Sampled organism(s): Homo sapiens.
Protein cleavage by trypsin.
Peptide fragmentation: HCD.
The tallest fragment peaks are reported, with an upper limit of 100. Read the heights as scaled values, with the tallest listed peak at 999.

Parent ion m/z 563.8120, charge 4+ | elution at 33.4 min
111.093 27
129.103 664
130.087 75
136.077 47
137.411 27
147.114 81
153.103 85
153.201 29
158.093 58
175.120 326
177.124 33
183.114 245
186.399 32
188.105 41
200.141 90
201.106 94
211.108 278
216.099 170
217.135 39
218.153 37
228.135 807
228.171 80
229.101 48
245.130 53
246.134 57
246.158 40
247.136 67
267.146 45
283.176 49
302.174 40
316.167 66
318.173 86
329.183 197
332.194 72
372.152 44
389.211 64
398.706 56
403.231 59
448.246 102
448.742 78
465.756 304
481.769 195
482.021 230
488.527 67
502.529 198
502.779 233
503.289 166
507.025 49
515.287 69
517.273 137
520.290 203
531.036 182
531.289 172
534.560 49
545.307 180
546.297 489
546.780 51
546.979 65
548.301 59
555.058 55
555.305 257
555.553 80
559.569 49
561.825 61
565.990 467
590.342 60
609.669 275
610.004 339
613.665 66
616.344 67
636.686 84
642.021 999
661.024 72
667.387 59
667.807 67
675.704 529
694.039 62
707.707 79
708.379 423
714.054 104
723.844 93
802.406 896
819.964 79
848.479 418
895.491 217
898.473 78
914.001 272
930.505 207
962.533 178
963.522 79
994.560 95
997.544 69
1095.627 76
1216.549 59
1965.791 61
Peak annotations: {"y1-H2O": 129.103, "y1-NH3": 130.087, "y1": 147.114, "NT-CO internal": 188.105, "a2": 200.141, "PM-CO internal": 201.106, "b2-NH3": 211.108, "NT internal": 216.099, "y2": 218.153, "b2": 228.135, "VK internal": 228.171, "PM internal": 229.101, "b3": 329.183, "y3": 332.194, "y4": 403.231, "y9 2+": 465.756, "y19 4+": 481.769, "y19 4+ M+1": 482.021, "b15 3+": 503.289, "y10 2+": 515.287, "y5": 517.273, "b16 3+": 546.297, "y16 3+": 546.979, "y17 3+": 565.990, "y18 3+": 609.669, "y18 3+ M+1": 610.004, "y6": 616.344, "y19 3+": 642.021, "y20 3+": 675.704, "y8": 802.406, "y16 2+": 819.964, "y17 2+": 848.479, "y18 2+": 914.001, "y9": 930.505, "y19 2+": 962.533}
Match: LNTPMGPGRTVVVKGEVNANAK, probability 99%
PTMs: none; Theoretical neutral mass: 2251.2107 Da; Precursor mass error: +3.6 ppm; Explained intensity: 62%; Bond coverage: 15 of 21; Protein match: Galectin-8 (LGALS8, O00214)